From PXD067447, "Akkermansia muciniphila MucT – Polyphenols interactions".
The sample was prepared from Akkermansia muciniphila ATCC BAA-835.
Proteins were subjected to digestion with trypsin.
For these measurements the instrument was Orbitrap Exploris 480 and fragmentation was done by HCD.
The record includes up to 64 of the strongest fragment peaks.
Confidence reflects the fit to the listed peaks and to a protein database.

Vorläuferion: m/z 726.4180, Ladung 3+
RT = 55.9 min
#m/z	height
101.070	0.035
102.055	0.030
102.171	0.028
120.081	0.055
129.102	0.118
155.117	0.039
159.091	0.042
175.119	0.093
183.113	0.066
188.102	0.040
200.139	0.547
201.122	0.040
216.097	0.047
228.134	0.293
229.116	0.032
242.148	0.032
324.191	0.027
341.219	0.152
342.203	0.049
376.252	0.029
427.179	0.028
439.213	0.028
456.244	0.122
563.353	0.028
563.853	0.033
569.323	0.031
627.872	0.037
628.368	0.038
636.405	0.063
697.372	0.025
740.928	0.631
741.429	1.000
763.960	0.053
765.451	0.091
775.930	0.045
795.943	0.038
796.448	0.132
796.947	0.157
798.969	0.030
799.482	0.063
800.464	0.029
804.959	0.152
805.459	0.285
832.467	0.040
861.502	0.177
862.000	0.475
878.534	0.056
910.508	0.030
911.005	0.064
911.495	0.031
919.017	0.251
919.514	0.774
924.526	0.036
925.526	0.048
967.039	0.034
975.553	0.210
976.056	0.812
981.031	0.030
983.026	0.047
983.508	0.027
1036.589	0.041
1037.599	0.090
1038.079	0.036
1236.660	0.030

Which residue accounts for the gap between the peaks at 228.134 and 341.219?
Taking the difference yields 113.085, in agreement with leucine or isoleucine (L/I), residue mass 113.084.

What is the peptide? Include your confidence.
NLLDLQPEEAIAAILRLER, secure, 99%

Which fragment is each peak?
101.070 = immonium Q, 102.055 = immonium E, 175.119 = y1, 200.139 = a2, 228.134 = b2, 324.191 = b3-NH3, 341.219 = b3, 342.203 = internal LLD, 427.179 = internal PEEA, 439.213 = b4-NH3, 456.244 = b4, 563.353 = y10^2, 563.853 = y10^2 isotope, 569.323 = b5, 627.872 = y11^2, 628.368 = y11^2 isotope, 740.928 = y13^2, 741.429 = y13^2 isotope, 795.943 = y14-H2O^2, 796.448 = y14-NH3^2, 796.947 = y14-NH3^2 isotope, 804.959 = y14^2, 805.459 = y14^2 isotope, 861.502 = y15^2, 910.508 = y16-NH3^2, 911.005 = y16-NH3^2 isotope, 919.017 = y16^2, 967.039 = y17-NH3^2, 975.553 = y17^2, 1236.660 = b11